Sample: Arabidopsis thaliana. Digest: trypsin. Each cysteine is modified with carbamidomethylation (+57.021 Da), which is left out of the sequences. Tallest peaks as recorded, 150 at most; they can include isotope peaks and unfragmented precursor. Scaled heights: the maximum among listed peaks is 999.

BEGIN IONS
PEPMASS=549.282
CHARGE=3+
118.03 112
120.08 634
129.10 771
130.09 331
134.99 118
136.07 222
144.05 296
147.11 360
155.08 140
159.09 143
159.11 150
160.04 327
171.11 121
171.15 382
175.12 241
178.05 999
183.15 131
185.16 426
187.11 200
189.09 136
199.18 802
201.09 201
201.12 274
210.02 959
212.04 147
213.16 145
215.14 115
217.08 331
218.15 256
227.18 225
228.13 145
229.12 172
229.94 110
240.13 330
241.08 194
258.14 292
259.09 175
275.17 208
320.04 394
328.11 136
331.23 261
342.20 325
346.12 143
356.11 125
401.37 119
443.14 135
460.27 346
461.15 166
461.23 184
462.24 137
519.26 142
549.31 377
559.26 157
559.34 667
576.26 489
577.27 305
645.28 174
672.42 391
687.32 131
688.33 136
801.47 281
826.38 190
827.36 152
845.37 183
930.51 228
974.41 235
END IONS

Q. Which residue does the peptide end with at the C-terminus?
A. K (lysine).

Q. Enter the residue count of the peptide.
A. Residues: 15.

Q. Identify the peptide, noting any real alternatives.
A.
1. GSKQDEAEEIVELAK - near certain

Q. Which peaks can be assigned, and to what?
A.
m/z 129.10: y1-18
m/z 559.34: y5
m/z 672.42: y6
m/z 147.11: y1
m/z 460.27: y4
m/z 130.09: y1-17
m/z 342.20: int. EIV
m/z 801.47: y7
m/z 201.12: y2-17
m/z 331.23: y3
m/z 218.15: y2
m/z 974.41: b9
m/z 930.51: y8
m/z 845.37: b8
m/z 645.28: b6